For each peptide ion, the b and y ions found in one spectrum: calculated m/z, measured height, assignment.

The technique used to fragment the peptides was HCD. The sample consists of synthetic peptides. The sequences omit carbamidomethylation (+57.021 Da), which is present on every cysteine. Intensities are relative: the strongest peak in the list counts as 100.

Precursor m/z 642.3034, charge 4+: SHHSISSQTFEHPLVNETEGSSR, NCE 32
#1 m/z=175.119 | i=8 | label=y1
#2 m/z=225.098 | i=41 | label=b2
#3 m/z=262.151 | i=7 | label=y2
#4 m/z=318.651 | i=3 | label=y6^2+
#5 m/z=325.156 | i=10 | label=b6^2+
#6 m/z=349.183 | i=10 | label=y3
#7 m/z=362.157 | i=16 | label=b3
#8 m/z=406.204 | i=100 | label=y4
#9 m/z=432.702 | i=6 | label=b8^2+
#10 m/z=449.189 | i=14 | label=b4
#11 m/z=483.225 | i=9 | label=b9^2+
#12 m/z=535.247 | i=85 | label=y5
#13 m/z=562.273 | i=12 | label=b5
#14 m/z=563.278 | i=3 | label=b15^3+
#15 m/z=594.796 | i=3 | label=y11^2+
#16 m/z=636.295 | i=52 | label=y6
#17 m/z=649.305 | i=8 | label=b6
#18 m/z=663.326 | i=8 | label=y12^2+
#19 m/z=689.810 | i=15 | label=b12^2+
#20 m/z=738.337 | i=4 | label=b13^2+
#21 m/z=765.337 | i=13 | label=y7
#22 m/z=781.372 | i=7 | label=y21^3+
#23 m/z=794.879 | i=18 | label=b14^2+
#24 m/z=844.413 | i=29 | label=b15^2+
#25 m/z=851.905 | i=9 | label=y15^2+
#26 m/z=864.396 | i=3 | label=b8
#27 m/z=879.380 | i=11 | label=y8
#28 m/z=901.434 | i=25 | label=b16^2+
#29 m/z=959.451 | i=3 | label=y17^2+
#30 m/z=965.956 | i=10 | label=b17^2+
#31 m/z=978.449 | i=4 | label=y9
#32 m/z=1171.554 | i=3 | label=y21^2+
#33 m/z=1188.585 | i=13 | label=y11
#34 m/z=1241.555 | i=9 | label=b11
#35 m/z=1378.613 | i=3 | label=b12

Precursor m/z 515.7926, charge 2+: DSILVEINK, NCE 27
#1 m/z=147.113 | i=3 | label=y1
#2 m/z=203.066 | i=13 | label=b2
#3 m/z=261.156 | i=11 | label=y2
#4 m/z=316.150 | i=27 | label=b3
#5 m/z=358.221 | i=2 | label=y6^2+
#6 m/z=374.240 | i=9 | label=y3
#7 m/z=414.763 | i=7 | label=y7^2+
#8 m/z=429.234 | i=11 | label=b4
#9 m/z=503.282 | i=25 | label=y4
#10 m/z=528.303 | i=2 | label=b5
#11 m/z=602.351 | i=70 | label=y5
#12 m/z=657.345 | i=1 | label=b6
#13 m/z=715.435 | i=100 | label=y6
#14 m/z=828.519 | i=17 | label=y7

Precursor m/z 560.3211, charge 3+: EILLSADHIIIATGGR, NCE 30
#1 m/z=175.119 | i=6 | label=y1
#2 m/z=232.140 | i=1 | label=y2
#3 m/z=243.134 | i=26 | label=b2
#4 m/z=289.162 | i=7 | label=y3
#5 m/z=356.218 | i=8 | label=b3
#6 m/z=390.210 | i=17 | label=y4
#7 m/z=461.247 | i=28 | label=y5
#8 m/z=469.283 | i=12 | label=y9^2+
#9 m/z=526.796 | i=8 | label=y10^2+
#10 m/z=553.316 | i=2 | label=b10^2+
#11 m/z=562.315 | i=11 | label=y11^2+
#12 m/z=574.331 | i=35 | label=y6
#13 m/z=605.831 | i=100 | label=y12^2+
#14 m/z=662.373 | i=65 | label=y13^2+
#15 m/z=687.415 | i=51 | label=y7
#16 m/z=718.915 | i=65 | label=y14^2+
#17 m/z=800.499 | i=21 | label=y8
#18 m/z=937.558 | i=8 | label=y9
#19 m/z=1052.585 | i=2 | label=y10
#20 m/z=1210.654 | i=5 | label=y12

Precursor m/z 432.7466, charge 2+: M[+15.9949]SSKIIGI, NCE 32
#1 m/z=132.102 | i=66 | label=y1
#2 m/z=189.123 | i=100 | label=y2
#3 m/z=235.075 | i=43 | label=b2
#4 m/z=302.207 | i=10 | label=y3
#5 m/z=322.107 | i=12 | label=b3
#6 m/z=415.292 | i=5 | label=y4
#7 m/z=450.202 | i=24 | label=b4
#8 m/z=543.386 | i=9 | label=y5
#9 m/z=563.286 | i=64 | label=b5
#10 m/z=630.419 | i=47 | label=y6
#11 m/z=676.370 | i=21 | label=b6
#12 m/z=733.391 | i=15 | label=b7

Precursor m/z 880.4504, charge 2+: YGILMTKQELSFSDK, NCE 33
#1 m/z=147.113 | i=26 | label=y1
#2 m/z=221.092 | i=45 | label=b2
#3 m/z=262.140 | i=30 | label=y2
#4 m/z=334.176 | i=100 | label=b3
#5 m/z=349.172 | i=46 | label=y3
#6 m/z=447.260 | i=17 | label=b4
#7 m/z=496.240 | i=22 | label=y4
#8 m/z=532.776 | i=2 | label=b9^2+
#9 m/z=541.280 | i=4 | label=y9^2+
#10 m/z=578.301 | i=5 | label=b5
#11 m/z=583.272 | i=45 | label=y5
#12 m/z=591.804 | i=8 | label=y10^2+
#13 m/z=657.324 | i=9 | label=y11^2+
#14 m/z=679.348 | i=5 | label=b6
#15 m/z=696.356 | i=26 | label=y6
#16 m/z=713.866 | i=22 | label=y12^2+
#17 m/z=770.408 | i=7 | label=y13^2+
#18 m/z=798.919 | i=8 | label=y14^2+
#19 m/z=807.398 | i=7 | label=b14^2+
#20 m/z=825.399 | i=21 | label=y7
#21 m/z=953.457 | i=32 | label=y8
#22 m/z=1064.544 | i=9 | label=b9
#23 m/z=1081.552 | i=27 | label=y9
#24 m/z=1177.629 | i=3 | label=b10
#25 m/z=1182.600 | i=52 | label=y10
#26 m/z=1264.661 | i=2 | label=b11
#27 m/z=1313.641 | i=39 | label=y11
#28 m/z=1426.725 | i=13 | label=y12

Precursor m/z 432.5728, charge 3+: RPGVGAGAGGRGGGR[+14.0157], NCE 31
#1 m/z=189.135 | i=2 | label=y1
#2 m/z=269.658 | i=2 | label=b6^2+
#3 m/z=298.169 | i=4 | label=b7^2+
#4 m/z=333.688 | i=2 | label=b8^2+
#5 m/z=360.199 | i=13 | label=y4
#6 m/z=362.198 | i=2 | label=b9^2+
#7 m/z=379.704 | i=1 | label=y9^2+
#8 m/z=415.223 | i=2 | label=y10^2+
#9 m/z=443.734 | i=9 | label=y11^2+
#10 m/z=467.272 | i=5 | label=b5
#11 m/z=468.760 | i=4 | label=b11^2+
#12 m/z=493.268 | i=5 | label=y12^2+
#13 m/z=521.779 | i=18 | label=y13^2+
#14 m/z=538.310 | i=4 | label=b6
#15 m/z=554.292 | i=4 | label=b14^2+
#16 m/z=570.305 | i=100 | label=y14^2+
#17 m/z=595.331 | i=17 | label=b7
#18 m/z=666.368 | i=5 | label=b8
#19 m/z=723.390 | i=3 | label=b9
#20 m/z=780.411 | i=3 | label=b10

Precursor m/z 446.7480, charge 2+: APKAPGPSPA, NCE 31
#1 m/z=169.097 | i=5 | label=b2
#2 m/z=187.108 | i=100 | label=y2
#3 m/z=274.140 | i=3 | label=y3
#4 m/z=297.192 | i=6 | label=b3
#5 m/z=310.182 | i=2 | label=b7^2+
#6 m/z=353.698 | i=2 | label=b8^2+
#7 m/z=368.229 | i=18 | label=b4
#8 m/z=402.224 | i=7 | label=b9^2+
#9 m/z=411.229 | i=11 | label=y9^2+
#10 m/z=428.214 | i=2 | label=y5
#11 m/z=522.303 | i=9 | label=b6
#12 m/z=525.267 | i=13 | label=y6
#13 m/z=596.304 | i=3 | label=y7
#14 m/z=706.388 | i=20 | label=b8
#15 m/z=724.399 | i=8 | label=y8
#16 m/z=821.452 | i=4 | label=y9

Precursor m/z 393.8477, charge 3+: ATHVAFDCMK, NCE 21
#1 m/z=147.113 | i=12 | label=y1
#2 m/z=240.632 | i=10 | label=b5^2+
#3 m/z=277.109 | i=5 | label=y4^2+
#4 m/z=278.153 | i=9 | label=y2
#5 m/z=310.151 | i=18 | label=b3
#6 m/z=314.166 | i=6 | label=b6^2+
#7 m/z=350.643 | i=25 | label=y5^2+
#8 m/z=371.680 | i=5 | label=b7^2+
#9 m/z=386.162 | i=3 | label=y6^2+
#10 m/z=409.219 | i=29 | label=b4
#11 m/z=438.184 | i=47 | label=y3
#12 m/z=480.257 | i=58 | label=b5
#13 m/z=553.211 | i=100 | label=y4
#14 m/z=554.749 | i=72 | label=y9^2+
#15 m/z=627.325 | i=9 | label=b6
#16 m/z=700.279 | i=52 | label=y5
#17 m/z=742.352 | i=4 | label=b7
#18 m/z=771.316 | i=17 | label=y6
#19 m/z=870.385 | i=14 | label=y7

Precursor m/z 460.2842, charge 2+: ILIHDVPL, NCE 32
#1 m/z=132.102 | i=7 | label=y1
#2 m/z=227.175 | i=10 | label=b2
#3 m/z=229.155 | i=100 | label=y2
#4 m/z=296.676 | i=6 | label=b5^2+
#5 m/z=346.211 | i=1 | label=b6^2+
#6 m/z=477.318 | i=6 | label=b4
#7 m/z=580.309 | i=1 | label=y5
#8 m/z=592.345 | i=56 | label=b5
#9 m/z=691.414 | i=39 | label=b6
#10 m/z=693.393 | i=2 | label=y6
#11 m/z=806.477 | i=1 | label=y7

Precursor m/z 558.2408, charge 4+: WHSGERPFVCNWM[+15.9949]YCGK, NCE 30
#1 m/z=147.113 | i=10 | label=y1
#2 m/z=204.134 | i=24 | label=y2
#3 m/z=264.118 | i=2 | label=y4^2+
#4 m/z=324.146 | i=78 | label=b2
#5 m/z=337.635 | i=1 | label=y5^2+
#6 m/z=364.165 | i=31 | label=y3
#7 m/z=377.175 | i=5 | label=b6^2+
#8 m/z=411.178 | i=8 | label=b3
#9 m/z=430.675 | i=20 | label=y6^2+
#10 m/z=499.236 | i=21 | label=b8^2+
#11 m/z=527.228 | i=100 | label=y4
#12 m/z=548.770 | i=30 | label=b9^2+
#13 m/z=628.785 | i=29 | label=b10^2+
#14 m/z=674.264 | i=67 | label=y5
#15 m/z=676.276 | i=20 | label=b15^3+
#16 m/z=685.807 | i=59 | label=b11^2+
#17 m/z=753.343 | i=2 | label=b6
#18 m/z=778.846 | i=9 | label=b12^2+
#19 m/z=860.343 | i=9 | label=y6
#20 m/z=1096.532 | i=3 | label=b9

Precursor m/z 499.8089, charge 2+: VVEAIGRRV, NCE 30
#1 m/z=118.086 | i=3 | label=y1
#2 m/z=199.144 | i=7 | label=b2
#3 m/z=328.187 | i=2 | label=b3
#4 m/z=336.219 | i=12 | label=y6^2+
#5 m/z=399.224 | i=3 | label=b4
#6 m/z=400.741 | i=2 | label=y7^2+
#7 m/z=441.269 | i=6 | label=b8^2+
#8 m/z=450.275 | i=100 | label=y8^2+
#9 m/z=671.431 | i=2 | label=y6
#10 m/z=800.474 | i=4 | label=y7